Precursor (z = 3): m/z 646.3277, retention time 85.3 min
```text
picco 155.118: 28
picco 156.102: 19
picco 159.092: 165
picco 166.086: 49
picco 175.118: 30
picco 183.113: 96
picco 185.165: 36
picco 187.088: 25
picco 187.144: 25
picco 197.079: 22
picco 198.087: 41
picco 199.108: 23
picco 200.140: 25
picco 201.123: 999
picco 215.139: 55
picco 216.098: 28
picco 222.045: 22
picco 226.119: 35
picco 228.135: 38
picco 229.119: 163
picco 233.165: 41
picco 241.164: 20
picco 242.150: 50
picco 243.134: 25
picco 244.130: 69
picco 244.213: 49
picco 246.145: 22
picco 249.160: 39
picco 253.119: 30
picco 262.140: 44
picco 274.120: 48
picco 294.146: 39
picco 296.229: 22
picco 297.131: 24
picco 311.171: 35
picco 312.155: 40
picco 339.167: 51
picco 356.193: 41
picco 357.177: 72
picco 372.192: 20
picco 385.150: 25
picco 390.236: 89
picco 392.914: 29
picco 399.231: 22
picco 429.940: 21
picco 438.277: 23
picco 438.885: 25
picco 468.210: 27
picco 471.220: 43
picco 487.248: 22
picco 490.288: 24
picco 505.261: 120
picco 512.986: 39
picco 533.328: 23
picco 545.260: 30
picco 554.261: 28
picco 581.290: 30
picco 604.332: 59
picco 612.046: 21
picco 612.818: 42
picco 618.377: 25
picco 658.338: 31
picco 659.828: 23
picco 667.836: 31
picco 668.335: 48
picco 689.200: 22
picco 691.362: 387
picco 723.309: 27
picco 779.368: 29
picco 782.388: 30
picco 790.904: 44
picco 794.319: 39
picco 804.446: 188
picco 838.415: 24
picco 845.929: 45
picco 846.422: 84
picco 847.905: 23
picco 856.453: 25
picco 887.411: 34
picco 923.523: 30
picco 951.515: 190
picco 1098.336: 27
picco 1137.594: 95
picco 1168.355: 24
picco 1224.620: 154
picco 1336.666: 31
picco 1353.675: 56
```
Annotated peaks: y2 +DK (262.14) | y3 +K (390.24) | y4 +D (505.26) | y5 +V (604.33) | y6 +S (691.36) | y7 +I (804.45) | y8 +F (951.52) | y9 +W (1137.59) | y10 +S (1224.62) | y10++ (612.82) | y11 +Q[Deamidated] (1353.68) | y13++ +NL (790.90) | b2 +DL (229.12) | b3 +Q (357.18) | b4 +N (471.22) | b14++ (838.42) | y2-H2O (244.13) | y4-H2O (487.25) | y11-H2O++ (668.34) | y13-NH3++ (782.39) | y14-H2O++ (845.93) | y14-NH3++ (846.42) | b3-H2O (339.17) | b15-NH3++ (887.41) | a2 (201.12) | int. NL-CO (200.14) | int. LQ[Deamidated]-CO (215.14) | int. NL (228.14) | int. LQ (242.15) | int. LQ[Deamidated] (243.13) | int. SW (274.12) | int. LQN (356.19) | imm(W) (159.09)
Leading candidate: DLQNLQ[Deamidated]SWFISVDKDK, probability 90%; DLQN[Deamidated]LQSWFISVDKDK, probability 5%
These differ only in where the modification sits.
Molecular formula: C87H133N21O29 | Intensity explained: 69% | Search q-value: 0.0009 | Taxon: Entamoeba histolytica | Neutral mass: 1935.961 Da

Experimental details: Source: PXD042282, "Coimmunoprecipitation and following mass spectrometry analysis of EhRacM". Sample origin: Entamoeba histolytica HM-1:IMSS. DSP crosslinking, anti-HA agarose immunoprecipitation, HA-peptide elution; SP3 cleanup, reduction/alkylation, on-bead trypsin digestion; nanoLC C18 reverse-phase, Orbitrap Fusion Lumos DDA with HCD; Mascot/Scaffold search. Sample conditions: strain: HM-1:IMSS; material: trophozoites; genotype: HA-EhRacM overexpression; treatment: DSP crosslinking; medium: BIS medium; extract: anti-HA co-immunoprecipitation eluate. For digestion, trypsin was used. Instrument used: Orbitrap Fusion Lumos.